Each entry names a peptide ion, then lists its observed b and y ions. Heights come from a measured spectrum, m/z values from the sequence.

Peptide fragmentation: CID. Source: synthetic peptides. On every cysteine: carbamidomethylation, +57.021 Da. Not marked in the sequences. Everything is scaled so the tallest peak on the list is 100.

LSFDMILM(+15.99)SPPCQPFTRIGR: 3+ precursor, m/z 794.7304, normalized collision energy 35
232.140 1 y2
251.166 1 y4(2+)
345.224 1 y3
348.192 2 b3
375.224 1 y6(2+)
423.751 6 y7(2+)
463.219 6 b4
501.326 2 y4
594.259 13 b5
602.373 4 y5
616.322 7 y10(2+)
664.848 100 y11(2+)
707.343 15 b6
708.364 81 y12(2+)
749.442 6 y6
781.882 48 y13(2+)
820.427 11 b7
838.424 78 y14(2+)
846.494 3 y7
894.966 15 y15(2+)
960.486 21 y16(2+)
967.463 14 b8
974.553 5 y8
1018.000 23 y17(2+)
1019.483 12 b17(2+)
1054.495 15 b9
1076.025 6 b18(2+)
1135.050 7 y19(2+)
1151.547 3 b10
1231.636 2 y10
1248.600 1 b11
1328.689 3 y11
1408.631 1 b12
1415.721 1 y12
1536.690 1 b13
1675.841 1 y14

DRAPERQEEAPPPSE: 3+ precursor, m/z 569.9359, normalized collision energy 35
172.090 1 b3(2+)
235.092 1 y2
272.135 1 b2
332.145 4 y3
343.172 1 b3
363.188 1 b6(2+)
427.217 27 b7(2+)
429.198 6 y4
440.225 1 b4
526.251 34 y5
556.260 13 b9(2+)
569.268 1 b5
570.270 1 y10(2+)
591.779 100 b10(2+)
597.288 2 y6
640.305 30 b11(2+)
683.318 1 y12(2+)
688.831 42 b12(2+)
725.369 1 b6
726.330 1 y7
737.358 1 b13(2+)
780.874 35 b14(2+)
796.887 6 y14(2+)
855.373 1 y8
1111.513 1 b9
1182.550 1 b10

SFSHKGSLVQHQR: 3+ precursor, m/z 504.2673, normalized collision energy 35
152.092 1 y2(2+)
175.119 5 y1
220.622 4 y3(2+)
235.108 13 b2
284.651 2 y4(2+)
294.150 1 b5(2+)
303.178 14 y2
322.140 4 b3
334.185 6 y5(2+)
366.177 1 b7(2+)
390.727 4 y6(2+)
422.719 10 b8(2+)
434.243 2 y7(2+)
440.236 40 y3
459.199 6 b4
462.754 19 y8(2+)
472.253 26 b9(2+)
526.802 28 y9(2+)
568.295 57 y4
587.294 9 b5
595.331 40 y10(2+)
604.812 10 b11(2+)
638.847 100 y11(2+)
644.315 3 b6
667.363 14 y5
668.841 13 b12(2+)
712.381 5 y12(2+)
731.347 2 b7
780.448 2 y6
844.431 5 b8
867.480 1 y7
924.501 8 y8
943.500 7 b9
1052.596 1 y9
1071.558 1 b10

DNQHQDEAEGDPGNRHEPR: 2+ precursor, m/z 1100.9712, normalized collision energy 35
538.273 1 y4
623.253 3 b5
738.280 5 b6
808.417 1 y6
832.338 1 b15(2+)
867.323 4 b7
900.868 2 b16(2+)
922.407 2 y16(2+)
938.360 2 b8
962.492 100 y8
1043.458 9 y18(2+)
1067.402 9 b9
1077.518 1 y9
1124.424 8 b10
1134.540 2 y10
1239.451 61 b11
1334.620 1 y12
1463.662 3 y13
1929.771 3 b17

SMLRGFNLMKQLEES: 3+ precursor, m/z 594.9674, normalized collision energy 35
219.080 1 b2
235.092 3 y2
273.147 1 b5(2+)
332.164 1 b3
364.135 3 y3
367.190 1 y6(2+)
403.703 1 b7(2+)
432.710 1 y7(2+)
460.245 10 b8(2+)
477.219 1 y4
488.265 3 b4
489.252 2 y8(2+)
546.274 1 y9(2+)
605.278 1 y5
619.808 1 y10(2+)
648.319 1 y11(2+)
653.842 4 b11(2+)
692.355 1 b6
710.384 19 b12(2+)
726.369 1 y12(2+)
733.373 7 y6
774.905 46 b13(2+)
782.911 5 y13(2+)
806.398 3 b7
839.426 100 b14(2+)
848.431 1 y14(2+)
864.413 7 y7
919.482 4 b8
977.497 1 y8
1050.522 5 b9
1091.540 1 y9
1178.617 1 b10
1306.676 1 b11

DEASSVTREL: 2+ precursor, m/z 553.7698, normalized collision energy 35
245.077 44 b2
261.145 14 y2
309.184 1 y5(2+)
316.114 29 b3
352.701 1 y6(2+)
396.217 1 y7(2+)
403.146 24 b4
417.246 32 y3
423.701 11 b8(2+)
431.735 10 y8(2+)
488.223 100 b9(2+)
490.178 8 b5
496.256 3 y9(2+)
518.293 97 y4
589.246 28 b6
617.362 34 y5
690.294 15 b7
704.394 49 y6
791.426 56 y7
846.395 68 b8
862.463 45 y8
975.438 39 b9
991.505 1 y9

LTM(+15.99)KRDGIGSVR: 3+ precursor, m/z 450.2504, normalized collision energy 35
137.597 1 y2(2+)
175.119 5 y1
181.113 1 y3(2+)
209.624 1 y4(2+)
215.139 14 b2
245.638 1 b4(2+)
266.166 1 y5(2+)
274.187 2 y2
323.689 3 b5(2+)
352.190 2 y7(2+)
361.219 3 y3
362.174 2 b3
381.202 35 b6(2+)
409.713 12 b7(2+)
418.241 47 y4
466.255 12 b8(2+)
490.269 1 b4
494.288 25 y9(2+)
494.766 16 b9(2+)
531.325 6 y5
538.282 2 b10(2+)
567.806 100 y10(2+)
587.816 7 b11(2+)
588.346 41 y6
618.330 62 y11(2+)
646.370 1 b5
703.373 5 y7
761.397 1 b6
818.419 2 b7
859.474 1 y8
931.503 1 b8
1075.556 1 b10

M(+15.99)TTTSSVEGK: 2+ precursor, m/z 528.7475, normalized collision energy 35
204.134 21 y2
249.090 49 b2
260.142 3 y5(2+)
333.177 16 y3
350.138 11 b3
354.182 3 y7(2+)
404.706 4 y8(2+)
432.245 13 y4
451.186 16 b4
455.230 9 y9(2+)
538.218 2 b5
606.309 33 y6
625.250 1 b6
707.357 57 y7
724.318 2 b7
808.405 100 y8
853.361 11 b8
909.452 9 y9
910.382 11 b9